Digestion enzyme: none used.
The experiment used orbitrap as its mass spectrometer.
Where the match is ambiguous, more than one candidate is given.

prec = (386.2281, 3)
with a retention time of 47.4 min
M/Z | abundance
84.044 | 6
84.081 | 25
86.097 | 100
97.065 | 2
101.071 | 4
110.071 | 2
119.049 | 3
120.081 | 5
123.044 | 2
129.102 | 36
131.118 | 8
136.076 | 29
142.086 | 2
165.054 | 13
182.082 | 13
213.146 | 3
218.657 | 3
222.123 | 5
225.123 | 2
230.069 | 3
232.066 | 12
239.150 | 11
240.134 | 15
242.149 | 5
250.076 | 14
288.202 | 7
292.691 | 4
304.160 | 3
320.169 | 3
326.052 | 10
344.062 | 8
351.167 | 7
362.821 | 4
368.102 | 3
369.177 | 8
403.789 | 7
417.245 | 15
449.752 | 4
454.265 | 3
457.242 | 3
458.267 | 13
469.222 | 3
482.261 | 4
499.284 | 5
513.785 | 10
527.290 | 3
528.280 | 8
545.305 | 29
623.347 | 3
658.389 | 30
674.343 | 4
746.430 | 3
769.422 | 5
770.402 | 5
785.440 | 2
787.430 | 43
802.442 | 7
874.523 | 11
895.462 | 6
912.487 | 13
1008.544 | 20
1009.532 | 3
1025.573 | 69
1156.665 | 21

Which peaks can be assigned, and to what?
m/z 288.202: y2
m/z 417.245: y3
m/z 545.305: y4
m/z 658.389: y5
m/z 787.430: y6
m/z 458.267: y7²⁺
m/z 242.149: b2
m/z 499.284: b4
m/z 1025.573: b8
m/z 527.290: y4-H2O
m/z 528.280: y4-NH3
m/z 769.422: y6-H2O
m/z 770.402: y6-NH3
m/z 449.752: y7-NH3²⁺
m/z 513.785: y8-NH3²⁺
m/z 225.123: b2-NH3
m/z 482.261: b4-NH3
m/z 1008.544: b8-NH3
m/z 1156.665: parent
m/z 84.044: immonium E-H2O
m/z 84.081: immonium K-NH3
m/z 86.097: immonium L/I
m/z 101.071: immonium Q

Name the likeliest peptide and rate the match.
{"LQKELQERL": 0.99}

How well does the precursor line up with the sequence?
The error is +1.1 ppm relative to the theoretical m/z of 386.2277.

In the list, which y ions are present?
y2, y3, y4, y5, y6 and y7.

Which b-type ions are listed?
b2, b4 and b8.

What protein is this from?
eIF5-mimic protein 1 (BZW2, Q9Y6E2), residues 258 to 266.